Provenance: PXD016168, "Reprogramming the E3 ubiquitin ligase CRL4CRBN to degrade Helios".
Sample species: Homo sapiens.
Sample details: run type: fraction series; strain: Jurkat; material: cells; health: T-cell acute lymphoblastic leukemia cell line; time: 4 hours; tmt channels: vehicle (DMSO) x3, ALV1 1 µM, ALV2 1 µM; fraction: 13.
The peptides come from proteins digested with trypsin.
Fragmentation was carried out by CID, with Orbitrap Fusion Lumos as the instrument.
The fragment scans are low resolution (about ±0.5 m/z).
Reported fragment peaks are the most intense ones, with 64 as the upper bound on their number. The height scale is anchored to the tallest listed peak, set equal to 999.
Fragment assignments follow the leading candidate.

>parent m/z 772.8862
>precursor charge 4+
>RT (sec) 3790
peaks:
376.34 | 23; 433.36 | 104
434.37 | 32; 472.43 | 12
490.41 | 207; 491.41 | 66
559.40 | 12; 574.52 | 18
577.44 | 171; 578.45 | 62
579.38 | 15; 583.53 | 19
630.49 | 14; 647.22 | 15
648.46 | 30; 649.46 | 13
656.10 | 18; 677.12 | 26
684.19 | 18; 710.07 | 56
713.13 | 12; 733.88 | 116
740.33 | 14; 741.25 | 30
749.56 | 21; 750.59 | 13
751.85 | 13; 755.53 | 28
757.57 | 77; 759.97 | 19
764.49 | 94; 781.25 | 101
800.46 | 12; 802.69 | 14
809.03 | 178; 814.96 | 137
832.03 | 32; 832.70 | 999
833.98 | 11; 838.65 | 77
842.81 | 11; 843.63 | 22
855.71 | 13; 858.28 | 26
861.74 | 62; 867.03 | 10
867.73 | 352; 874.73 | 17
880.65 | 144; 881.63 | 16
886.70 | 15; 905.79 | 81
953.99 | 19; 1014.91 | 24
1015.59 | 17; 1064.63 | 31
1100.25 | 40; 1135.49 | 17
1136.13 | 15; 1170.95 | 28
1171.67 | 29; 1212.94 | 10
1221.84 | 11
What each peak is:
376.34	y1
433.36	y2
434.37	y2 13C
490.41	y3
491.41	y3 13C
577.44	y4
578.45	y4 13C
648.46	y5
649.46	y5 13C
741.25	b18++
749.56	y6
750.59	y6 13C
1170.95	b29++
Call: [TMT6plex]-HGGGGGGGSGPSAGSGGGGFGGSAAVAAATASGGK[TMT6plex], fairly high
Modifications: a TMT 6/10/11-plex tag on the N-terminus and a TMT 6/10/11-plex tag on K35
Precursor mass error: +1.1 ppm
Matched intensity: 20%
Bond coverage: 7 of 34
Source protein: Polycomb protein SUZ12 (SUZ12, Q15022)
Position in protein: 6-40
Neutral mass: 3087.516 Da
Residues the ladder does not order: H1-G18, G19-A29